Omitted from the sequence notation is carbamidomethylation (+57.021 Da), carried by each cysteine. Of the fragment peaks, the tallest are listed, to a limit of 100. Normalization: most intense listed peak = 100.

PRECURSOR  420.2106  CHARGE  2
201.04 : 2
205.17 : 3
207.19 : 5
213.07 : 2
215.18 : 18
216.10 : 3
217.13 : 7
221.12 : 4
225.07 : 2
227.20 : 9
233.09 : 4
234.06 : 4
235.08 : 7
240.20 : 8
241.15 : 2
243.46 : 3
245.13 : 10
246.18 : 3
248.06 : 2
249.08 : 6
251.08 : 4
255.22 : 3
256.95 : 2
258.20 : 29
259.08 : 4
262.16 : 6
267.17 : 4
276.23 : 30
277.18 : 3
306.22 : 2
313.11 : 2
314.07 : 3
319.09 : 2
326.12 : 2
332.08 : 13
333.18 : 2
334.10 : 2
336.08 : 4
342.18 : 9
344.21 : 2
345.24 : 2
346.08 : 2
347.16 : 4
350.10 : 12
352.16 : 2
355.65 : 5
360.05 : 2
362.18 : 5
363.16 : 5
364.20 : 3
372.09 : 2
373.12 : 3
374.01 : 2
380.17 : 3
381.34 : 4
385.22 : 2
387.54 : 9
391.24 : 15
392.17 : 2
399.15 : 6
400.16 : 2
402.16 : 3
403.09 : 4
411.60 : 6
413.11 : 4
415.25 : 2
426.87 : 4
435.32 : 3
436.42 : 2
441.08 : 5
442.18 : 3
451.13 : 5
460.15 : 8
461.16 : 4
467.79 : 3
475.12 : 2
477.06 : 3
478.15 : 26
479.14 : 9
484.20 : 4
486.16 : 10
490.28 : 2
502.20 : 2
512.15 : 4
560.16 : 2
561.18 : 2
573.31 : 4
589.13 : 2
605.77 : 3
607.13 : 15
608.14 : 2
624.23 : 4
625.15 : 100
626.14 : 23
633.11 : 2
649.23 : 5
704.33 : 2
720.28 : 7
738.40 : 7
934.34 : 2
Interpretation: TIFSDEK [99%]
Calculated monoisotopic mass: 838.4072 Da; Precursor error: -0.7 ppm; Protein: Nucleoid occlusion protein (noc, P37524); Residues: 47-53; Precursor neutral mass: 838.407 Da
Fragment ions: y5+ = 625.15; y2+ = 276.23; y2-H2O+ = 258.20; y4+ = 478.15; y5+ isotope = 626.14; b2+ = 215.18; y3+ = 391.24; y4+ isotope = 479.14; y4-H2O+ = 460.15; y6+ = 738.40; b3+ = 362.18; y3+ isotope = 392.17; b3-H2O+ = 344.21

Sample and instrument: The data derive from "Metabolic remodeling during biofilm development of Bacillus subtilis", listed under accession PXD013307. Species: Bacillus subtilis subsp. subtilis NCIB 3610 = ATCC 6051 = DSM 10. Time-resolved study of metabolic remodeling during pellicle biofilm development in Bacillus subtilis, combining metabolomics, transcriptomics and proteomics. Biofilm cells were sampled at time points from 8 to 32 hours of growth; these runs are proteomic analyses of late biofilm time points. Conditions of this sample: strain: NCIB 3610; material: pellicle biofilm cells; time: 32 h. Digested with trypsin. Fragmented using HCD. Fragment m/z values are accurate only to about 0.5.